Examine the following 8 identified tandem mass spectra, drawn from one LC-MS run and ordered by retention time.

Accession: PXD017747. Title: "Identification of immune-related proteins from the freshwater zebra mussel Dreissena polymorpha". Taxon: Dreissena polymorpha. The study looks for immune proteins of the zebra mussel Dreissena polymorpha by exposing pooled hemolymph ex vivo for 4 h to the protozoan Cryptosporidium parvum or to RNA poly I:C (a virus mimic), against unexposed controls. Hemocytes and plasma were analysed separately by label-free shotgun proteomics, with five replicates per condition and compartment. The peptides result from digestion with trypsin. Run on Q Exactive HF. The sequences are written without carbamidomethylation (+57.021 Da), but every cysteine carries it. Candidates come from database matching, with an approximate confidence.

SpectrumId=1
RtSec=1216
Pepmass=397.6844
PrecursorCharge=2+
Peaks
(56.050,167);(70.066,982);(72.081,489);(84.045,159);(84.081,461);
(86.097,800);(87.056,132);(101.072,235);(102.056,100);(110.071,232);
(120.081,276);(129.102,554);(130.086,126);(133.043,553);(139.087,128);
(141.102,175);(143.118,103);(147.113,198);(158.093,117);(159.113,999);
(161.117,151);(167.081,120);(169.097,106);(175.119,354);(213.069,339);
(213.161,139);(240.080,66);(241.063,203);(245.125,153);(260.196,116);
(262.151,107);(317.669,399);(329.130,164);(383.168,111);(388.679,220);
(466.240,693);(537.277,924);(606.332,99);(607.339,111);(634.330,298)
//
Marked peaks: 70.066 = imm P, 537.277 = y5, 466.240 = y4, 133.043 = a1, 317.669 = y6++, 175.119 = y1, 634.330 = y6, 120.081 = imm F, 388.679 = precursor-H2O++, 141.102 = internal-PA-CO, 329.130 = b3, 245.125 = y2-NH3, 158.093 = y1-NH3, 262.151 = y2, 169.097 = internal-PA, 240.080 = b2-H2O
Best candidate: CPAGFSR [99%]
Formula: C33H51N11O10S | Protein: EGF-like domain-containing protein (DPMN_004896, A0A9D4MSG1)

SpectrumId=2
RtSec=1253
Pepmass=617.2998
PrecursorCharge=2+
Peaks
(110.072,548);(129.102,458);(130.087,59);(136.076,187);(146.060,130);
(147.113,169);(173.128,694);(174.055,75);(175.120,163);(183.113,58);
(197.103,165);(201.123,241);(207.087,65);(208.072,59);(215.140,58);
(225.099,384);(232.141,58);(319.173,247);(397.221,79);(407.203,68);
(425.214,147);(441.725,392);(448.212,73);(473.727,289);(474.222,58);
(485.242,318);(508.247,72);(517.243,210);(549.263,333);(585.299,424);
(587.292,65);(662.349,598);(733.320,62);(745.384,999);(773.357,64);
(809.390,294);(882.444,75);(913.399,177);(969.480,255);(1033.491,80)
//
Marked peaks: 745.384 = y7-CH4SO, 173.128 = a2, 662.349 = y6, 110.072 = imm H, 585.299 = precursor-CH4SO++, 441.725 = y8-CH4SO++, 225.099 = internal-SH, 549.263 = y5, 485.242 = y9-CH4SO++, 809.390 = y7, 473.727 = y8++, 969.480 = y9-CH4SO, 319.173 = y3, 201.123 = b2, 517.243 = y9++, 197.103 = internal-SH-CO, 175.120 = y1, 425.214 = b4, 1033.491 = y9, 397.221 = a4, 882.444 = y8-CH4SO, 448.212 = y4, 407.203 = b4-H2O, 207.087 = internal-SH-H2O, 215.140 = internal-LT, 232.141 = y2, 183.113 = b2-H2O
Best candidate: SLSHM[Oxidation]LTESGR [99%]
Formula: C49H84N16O19S | Protein: Uncharacterized protein (DPMN_135829, A0A9D4JC29)

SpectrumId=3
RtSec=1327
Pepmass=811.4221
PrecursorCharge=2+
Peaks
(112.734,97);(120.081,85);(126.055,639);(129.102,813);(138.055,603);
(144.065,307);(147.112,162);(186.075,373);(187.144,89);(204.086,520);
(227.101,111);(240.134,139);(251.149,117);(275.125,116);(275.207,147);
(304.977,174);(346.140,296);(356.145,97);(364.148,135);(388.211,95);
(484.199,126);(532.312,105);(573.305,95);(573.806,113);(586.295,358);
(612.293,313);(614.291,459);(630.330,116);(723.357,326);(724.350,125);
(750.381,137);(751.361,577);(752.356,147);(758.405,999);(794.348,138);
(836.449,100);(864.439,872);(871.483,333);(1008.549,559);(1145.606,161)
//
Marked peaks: 758.405 = y6, 864.439 = b7, 129.102 = y1-H2O, 751.361 = b6, 1008.549 = y8, 614.291 = b5, 586.295 = a5, 871.483 = y7, 723.357 = a6, 346.140 = b3-H2O, 147.112 = y1, 1145.606 = y9, 275.207 = y2, 364.148 = b3, 251.149 = internal-LH, 275.125 = internal-HH, 573.806 = y9++ M+1, 227.101 = internal-PE, 532.312 = y4, 356.145 = internal-PEE, 573.305 = y9++, 388.211 = internal-LHH, 120.081 = imm F
Best candidate: FSELHHLPEEQKK [99%]
Formula: C73H112N20O22 | Protein: EF-hand domain-containing protein (DPMN_065613, A0A9D3YSH6)

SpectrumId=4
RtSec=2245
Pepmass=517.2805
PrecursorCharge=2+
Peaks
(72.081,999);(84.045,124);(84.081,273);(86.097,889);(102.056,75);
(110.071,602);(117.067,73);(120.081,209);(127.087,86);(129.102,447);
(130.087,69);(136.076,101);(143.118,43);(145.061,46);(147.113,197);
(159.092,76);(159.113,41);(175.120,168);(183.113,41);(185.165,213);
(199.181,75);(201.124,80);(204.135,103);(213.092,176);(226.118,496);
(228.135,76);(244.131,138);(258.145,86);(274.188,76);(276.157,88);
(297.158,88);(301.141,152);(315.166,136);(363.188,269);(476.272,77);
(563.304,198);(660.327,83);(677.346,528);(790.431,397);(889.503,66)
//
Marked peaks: 72.081 = imm V, 86.097 = imm L/I, 677.346 = y6, 226.118 = b3-H2O, 129.102 = y1-H2O, 790.431 = y7, 84.081 = imm K-NH3, 363.188 = y3, 563.304 = y5, 147.113 = y1, 244.131 = b3, 315.166 = internal-INS, 84.045 = imm E-H2O, 276.157 = y2, 297.158 = internal-INS-H2O, 258.145 = y2-H2O, 660.327 = y6-NH3, 201.124 = internal-SL, 476.272 = y4, 228.135 = internal-IN, 102.056 = imm E, 117.067 = a2, 130.087 = y1-NH3, 889.503 = y8, 145.061 = b2, 183.113 = internal-SL-H2O
Best candidate: GSVINSLSEK [99%]
Formula: C43H76N12O17 | Protein: Vitellogenin domain-containing protein (DPMN_085284, A0A9D3YGL5)

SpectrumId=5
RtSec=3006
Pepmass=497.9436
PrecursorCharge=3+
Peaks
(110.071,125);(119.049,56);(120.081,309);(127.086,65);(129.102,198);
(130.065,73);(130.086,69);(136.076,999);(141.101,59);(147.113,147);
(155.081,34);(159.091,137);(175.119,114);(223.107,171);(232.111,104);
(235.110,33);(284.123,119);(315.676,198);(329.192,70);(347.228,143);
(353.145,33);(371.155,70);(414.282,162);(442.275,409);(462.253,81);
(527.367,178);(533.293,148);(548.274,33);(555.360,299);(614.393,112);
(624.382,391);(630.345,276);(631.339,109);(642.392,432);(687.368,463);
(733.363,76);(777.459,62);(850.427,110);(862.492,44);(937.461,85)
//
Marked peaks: 136.076 = imm Y, 687.368 = y7, 642.392 = b6, 442.275 = b4, 624.382 = b6-H2O, 555.360 = b5, 630.345 = y6, 129.102 = y1-H2O, 315.676 = y6++, 527.367 = a5, 414.282 = a4, 533.293 = y5, 147.113 = y1, 347.228 = y3, 284.123 = internal-PAD, 614.393 = a6, 850.427 = y8, 937.461 = y9, 462.253 = y4, 371.155 = internal-PADS, 329.192 = b3, 130.086 = y1-NH3, 127.086 = internal-GP-CO, 155.081 = internal-GP
Best candidate: RATLLSYGPADSLK [99%]
Formula: C66H110N18O21 | Protein: galactosylceramidase (DPMN_165267, A0A9D4IWE6)

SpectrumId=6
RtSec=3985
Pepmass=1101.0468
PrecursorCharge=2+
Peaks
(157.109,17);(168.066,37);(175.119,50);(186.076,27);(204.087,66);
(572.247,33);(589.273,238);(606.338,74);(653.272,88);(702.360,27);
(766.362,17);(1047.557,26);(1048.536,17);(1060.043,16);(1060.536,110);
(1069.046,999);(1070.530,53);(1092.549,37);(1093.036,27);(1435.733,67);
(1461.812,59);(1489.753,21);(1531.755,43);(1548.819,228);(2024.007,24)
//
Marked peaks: 1069.046 = precursor-CH4SO++, 589.273 = b5-CH4SO, 1548.819 = y13, 653.272 = b5, 606.338 = y5, 1435.733 = y12, 175.119 = y1, 1531.755 = b13-CH4SO, 702.360 = b6-CH4SO, 1047.557 = y9, 157.109 = y1-H2O, 766.362 = b6
Best candidate: RM[Oxidation]AYDLPYQAQLEGVQFR [90%]
Formula: C98H149N27O29S | Protein: Reelin (DPMN_131701, A0A9D4FR46)

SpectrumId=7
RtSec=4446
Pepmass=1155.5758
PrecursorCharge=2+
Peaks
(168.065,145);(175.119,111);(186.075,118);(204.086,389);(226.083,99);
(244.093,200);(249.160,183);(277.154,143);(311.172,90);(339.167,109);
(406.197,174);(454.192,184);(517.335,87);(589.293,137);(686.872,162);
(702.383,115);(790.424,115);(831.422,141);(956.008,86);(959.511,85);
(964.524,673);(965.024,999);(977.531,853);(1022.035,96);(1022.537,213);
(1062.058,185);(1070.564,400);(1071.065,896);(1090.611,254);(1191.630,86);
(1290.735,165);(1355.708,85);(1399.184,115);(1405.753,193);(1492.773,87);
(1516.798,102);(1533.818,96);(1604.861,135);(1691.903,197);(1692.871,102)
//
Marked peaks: 977.531 = y8, 1090.611 = y9, 244.093 = b2, 1691.903 = y15, 1405.753 = y12, 454.192 = b4-H2O, 1290.735 = y11, 1604.861 = y14, 702.383 = internal-PFSEKL, 339.167 = b3-H2O, 1516.798 = y13-NH3, 226.083 = b2-H2O, 1533.818 = y13, 517.335 = y4, 959.511 = y8-H2O
Best candidate: ENIDFSAQDTVLPFSEKLEK [90%]
Formula: C103H160N24O36 | Protein: Uncharacterized protein (DPMN_108189, A0A9D4QKP6)

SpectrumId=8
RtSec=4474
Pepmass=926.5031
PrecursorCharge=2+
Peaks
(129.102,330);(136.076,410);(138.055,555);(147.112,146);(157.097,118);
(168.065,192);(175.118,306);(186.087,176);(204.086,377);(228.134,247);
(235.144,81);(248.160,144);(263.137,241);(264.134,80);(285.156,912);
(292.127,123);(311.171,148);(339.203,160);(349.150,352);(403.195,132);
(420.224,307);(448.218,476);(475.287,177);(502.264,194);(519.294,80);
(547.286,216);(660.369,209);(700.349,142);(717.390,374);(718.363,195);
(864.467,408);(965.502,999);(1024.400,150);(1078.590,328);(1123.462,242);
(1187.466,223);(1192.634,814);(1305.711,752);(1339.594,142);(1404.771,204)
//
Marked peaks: 965.502 = y9, 285.156 = b3, 1192.634 = b11, 1305.711 = y12, 448.218 = b4, 136.076 = imm Y, 717.390 = y7, 349.150 = internal-GQY, 129.102 = a2, 1078.590 = y10, 420.224 = a4, 228.134 = internal-IN, 263.137 = internal-YV, 547.286 = b5, 660.369 = b6, 1404.771 = y13, 475.287 = y4, 186.087 = internal-GQ, 147.112 = y1, 248.160 = y2, 292.127 = internal-QY, 157.097 = b2, 235.144 = internal-YV-CO, 519.294 = a5, 264.134 = internal-QY-CO
Best candidate: VGQYVINITFGGQNITK [99%]
Formula: C84H134N22O25 | Protein: Uncharacterized protein (DPMN_118122, A0A9D4JN80)